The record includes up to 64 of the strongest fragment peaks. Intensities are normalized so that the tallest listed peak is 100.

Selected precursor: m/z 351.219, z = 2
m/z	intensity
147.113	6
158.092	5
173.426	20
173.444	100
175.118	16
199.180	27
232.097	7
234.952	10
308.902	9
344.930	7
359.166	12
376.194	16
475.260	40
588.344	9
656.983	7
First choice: IIVSGGR [98%]
Mods: none | Formula: C30H56N10O9 | Theoretical neutral mass: 700.4232 Da | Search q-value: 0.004 | Protein: Electron transfer flavoprotein alpha-subunit (etfA2, Q18A01) | Protein positions: 225-231 | Species: Clostridioides difficile | Order not shown by the fragments: S4-G6
Assignments: 175.118 = y1, 376.194 = y4, 475.260 = y5, 588.344 = y6, 158.092 = y1-NH3, 359.166 = y4-NH3, 199.180 = a2

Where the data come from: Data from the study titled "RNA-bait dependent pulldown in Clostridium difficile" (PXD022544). Material from Clostridioides difficile 630 was analysed. Sample details: strain: 630; material: cell lysate; extract: RNA-bait pull-down eluate (streptavidin beads). Digestion was done with trypsin. How were the spectra acquired? On Orbitrap Fusion, using HCD.